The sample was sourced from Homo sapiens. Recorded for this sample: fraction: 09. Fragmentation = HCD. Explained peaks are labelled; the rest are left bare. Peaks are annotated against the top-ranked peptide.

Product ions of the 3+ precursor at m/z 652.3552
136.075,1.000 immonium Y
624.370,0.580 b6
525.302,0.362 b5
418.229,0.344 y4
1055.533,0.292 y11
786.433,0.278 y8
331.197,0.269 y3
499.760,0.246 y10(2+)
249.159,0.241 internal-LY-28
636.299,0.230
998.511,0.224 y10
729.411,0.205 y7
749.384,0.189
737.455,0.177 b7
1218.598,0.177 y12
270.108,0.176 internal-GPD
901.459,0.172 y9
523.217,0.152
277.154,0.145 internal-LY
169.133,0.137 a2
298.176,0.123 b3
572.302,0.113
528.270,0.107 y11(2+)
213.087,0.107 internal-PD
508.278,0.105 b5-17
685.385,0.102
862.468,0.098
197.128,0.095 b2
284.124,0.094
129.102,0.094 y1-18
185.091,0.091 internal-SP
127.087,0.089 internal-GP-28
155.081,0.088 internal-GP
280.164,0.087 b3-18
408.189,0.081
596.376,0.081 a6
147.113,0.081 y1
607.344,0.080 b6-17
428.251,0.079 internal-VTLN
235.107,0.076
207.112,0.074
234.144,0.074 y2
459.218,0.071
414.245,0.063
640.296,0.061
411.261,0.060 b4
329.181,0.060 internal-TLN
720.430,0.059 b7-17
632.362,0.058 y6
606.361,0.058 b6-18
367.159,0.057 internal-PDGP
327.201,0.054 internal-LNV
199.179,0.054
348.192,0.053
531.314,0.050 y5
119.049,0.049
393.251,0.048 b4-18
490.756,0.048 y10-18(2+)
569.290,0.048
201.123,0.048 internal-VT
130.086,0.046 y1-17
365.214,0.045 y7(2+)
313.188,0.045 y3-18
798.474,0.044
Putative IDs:
1) PVTLNVLYGPDGPTISPSK	99%
Molecular formula: C89H143N21O28
Theoretical neutral mass: 1954.0411 Da
Mass error: +1.3 ppm
Observed mass: 1954.044 Da
Residues the ladder does not order: P1-V2